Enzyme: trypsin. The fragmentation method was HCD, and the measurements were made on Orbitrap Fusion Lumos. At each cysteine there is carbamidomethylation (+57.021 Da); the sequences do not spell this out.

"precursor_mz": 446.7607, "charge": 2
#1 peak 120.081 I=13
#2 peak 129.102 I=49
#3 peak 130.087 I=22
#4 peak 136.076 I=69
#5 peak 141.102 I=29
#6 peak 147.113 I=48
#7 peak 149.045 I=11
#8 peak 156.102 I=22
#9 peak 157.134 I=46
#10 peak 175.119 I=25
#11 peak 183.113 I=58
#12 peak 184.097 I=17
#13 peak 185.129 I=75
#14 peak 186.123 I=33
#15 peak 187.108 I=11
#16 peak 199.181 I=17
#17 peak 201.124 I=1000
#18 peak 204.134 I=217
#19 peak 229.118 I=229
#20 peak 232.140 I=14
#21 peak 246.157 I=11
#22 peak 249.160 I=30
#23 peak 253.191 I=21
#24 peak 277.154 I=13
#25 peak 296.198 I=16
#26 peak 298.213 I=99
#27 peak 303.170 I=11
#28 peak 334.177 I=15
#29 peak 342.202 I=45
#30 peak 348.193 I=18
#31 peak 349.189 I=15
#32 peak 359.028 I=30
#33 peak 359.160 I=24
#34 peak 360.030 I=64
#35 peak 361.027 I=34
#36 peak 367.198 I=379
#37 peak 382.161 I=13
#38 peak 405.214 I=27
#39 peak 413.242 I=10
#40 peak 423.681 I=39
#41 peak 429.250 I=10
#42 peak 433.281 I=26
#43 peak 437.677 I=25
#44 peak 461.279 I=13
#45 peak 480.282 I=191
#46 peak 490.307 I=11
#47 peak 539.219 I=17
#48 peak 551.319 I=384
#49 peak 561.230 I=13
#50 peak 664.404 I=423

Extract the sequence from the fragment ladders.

With a charge of 2+, the precursor at m/z 446.7607 amounts to 891.507 Da as a neutral molecule.

With water plus a proton (19.018) as the starting point, the y ladder from the C-terminus reads:
y1 147.113: +128.095 = K
y2 204.134: +57.021 = G
y3 367.198: +163.064 = Y
y4 480.282: +113.084 = L/I
y5 551.319: +71.037 = A
y6 664.404: +113.085 = L/I
Interval from the last y ion to the full peptide (MH+): 228.11 = a mass that would fit D + L/I, or E + V, or M + P

b ions read from the N-terminal end; the starting point is a proton (1.007):
b2 229.118: +228.111 = a mass that would fit D + L/I, or E + V, or M + P
b3 342.202: +113.084 = L/I
b4 413.242: +71.040 = A

These steps get as far as <228.111>LALYGK, leaving the gaps open. L is written for L/I.

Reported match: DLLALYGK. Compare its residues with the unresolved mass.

The gap of 228.111 is DL, calculated 228.111.
The whole peptide comes to 891.507 Da, against 891.507 measured.

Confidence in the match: confident, 99%
Assigned peaks:
ion	m/z
y1-H2O	129.102
y1-NH3	130.087
imm. Y	136.076
y1	147.113
int LA-CO	157.134
int LA	185.129
y2-H2O	186.123
y2-NH3	187.108
a2	201.124
y2	204.134
b2	229.118
int LY-CO	249.160
int LY	277.154
int LLA	298.213
int LYG	334.177
b3	342.202
int ALY	348.193
y3-H2O	349.189
y3	367.198
int ALYG	405.214
b4	413.242
int LALY	461.279
y4	480.282
y5	551.319
y6	664.404